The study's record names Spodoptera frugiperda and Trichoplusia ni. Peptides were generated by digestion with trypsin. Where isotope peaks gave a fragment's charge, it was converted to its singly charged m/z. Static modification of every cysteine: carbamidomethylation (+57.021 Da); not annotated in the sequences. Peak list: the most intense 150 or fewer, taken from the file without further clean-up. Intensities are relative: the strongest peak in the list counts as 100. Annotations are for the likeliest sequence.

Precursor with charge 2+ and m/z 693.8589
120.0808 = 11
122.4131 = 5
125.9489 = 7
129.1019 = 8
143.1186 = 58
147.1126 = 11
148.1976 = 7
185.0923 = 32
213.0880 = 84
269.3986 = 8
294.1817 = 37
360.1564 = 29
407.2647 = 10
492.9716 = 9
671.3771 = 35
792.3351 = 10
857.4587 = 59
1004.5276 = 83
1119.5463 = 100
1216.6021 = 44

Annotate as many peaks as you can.
y1 at 147.1126, y2 at 294.1817, y3 at 407.2647, y5 at 671.3771, y6 at 857.4587, y7 at 1004.5276, y8 at 1119.5463, y9 at 1216.6021, y1-H2O at 129.1019, a2 at 143.1186, PD-CO internal at 185.0923, PD internal at 213.0880, PDF internal at 360.1564, F immonium at 120.0808

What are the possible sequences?
GIPDFWYTIFK
Confidence: 99%
Also possible: none

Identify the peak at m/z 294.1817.
m/z 294.1817 is identified as y2, representing the last 2 residues (FK), charge 1+.

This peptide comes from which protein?
Nucleosome assembly protein 1-like 1 isoform X1 (LOC118270957, A0A9R0D6Y5, Spodoptera frugiperda), residues 193 to 203 (other genes whose proteins hold it: 1).